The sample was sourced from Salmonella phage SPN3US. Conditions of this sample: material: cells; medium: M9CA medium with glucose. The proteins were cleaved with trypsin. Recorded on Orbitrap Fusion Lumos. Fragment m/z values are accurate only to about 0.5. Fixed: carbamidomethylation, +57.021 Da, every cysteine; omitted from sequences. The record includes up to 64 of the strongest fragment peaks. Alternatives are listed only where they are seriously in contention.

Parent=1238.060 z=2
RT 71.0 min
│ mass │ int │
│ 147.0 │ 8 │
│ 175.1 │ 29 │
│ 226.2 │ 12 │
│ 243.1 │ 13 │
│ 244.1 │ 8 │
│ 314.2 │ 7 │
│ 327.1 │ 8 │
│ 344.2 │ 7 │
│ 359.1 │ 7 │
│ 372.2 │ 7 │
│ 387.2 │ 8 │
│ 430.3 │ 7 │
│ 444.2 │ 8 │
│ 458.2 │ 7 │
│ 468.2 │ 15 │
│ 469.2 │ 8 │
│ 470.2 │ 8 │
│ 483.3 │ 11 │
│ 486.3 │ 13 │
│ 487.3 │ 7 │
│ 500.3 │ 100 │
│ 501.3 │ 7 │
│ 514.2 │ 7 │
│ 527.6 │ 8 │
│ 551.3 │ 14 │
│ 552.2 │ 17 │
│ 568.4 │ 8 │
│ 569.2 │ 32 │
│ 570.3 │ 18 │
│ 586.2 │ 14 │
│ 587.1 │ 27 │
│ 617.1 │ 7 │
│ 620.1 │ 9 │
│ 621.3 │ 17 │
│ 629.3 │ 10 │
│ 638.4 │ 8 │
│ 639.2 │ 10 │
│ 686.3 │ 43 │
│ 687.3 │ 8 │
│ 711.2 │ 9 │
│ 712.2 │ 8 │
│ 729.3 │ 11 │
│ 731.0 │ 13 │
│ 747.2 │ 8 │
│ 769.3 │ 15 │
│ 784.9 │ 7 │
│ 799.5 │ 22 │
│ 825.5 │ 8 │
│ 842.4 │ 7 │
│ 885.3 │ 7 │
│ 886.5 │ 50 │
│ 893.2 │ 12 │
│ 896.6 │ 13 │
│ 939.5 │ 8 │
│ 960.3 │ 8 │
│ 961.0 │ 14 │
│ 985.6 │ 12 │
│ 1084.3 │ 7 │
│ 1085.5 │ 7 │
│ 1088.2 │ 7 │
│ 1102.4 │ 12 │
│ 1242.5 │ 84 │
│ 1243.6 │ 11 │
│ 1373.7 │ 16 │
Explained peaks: y1 at 175.1, b2-H2O at 226.2, a3 at 344.2, b3 at 372.2, a4 at 458.2, b4-H2O at 468.2, y4-NH3 at 483.3, b4 at 486.3, y4 at 500.3, y4 iso1 at 501.3, b5-H2O at 569.2, y5 at 629.3, y6 at 686.3, b6-H2O at 729.3, b6 at 747.2, y7 at 799.5, b7-H2O at 842.4, y8 at 886.5, y9 at 985.6, b9-H2O at 1084.3, b9-NH3 at 1085.5, b9 at 1102.4, y11 at 1242.5, y11 iso1 at 1243.6, y12 at 1373.7
Leading candidate: [+42.0106]-SNQNTCINQMPCVSLGEPVER (prob. 0.80)
Neutral mass: 2474.105 Da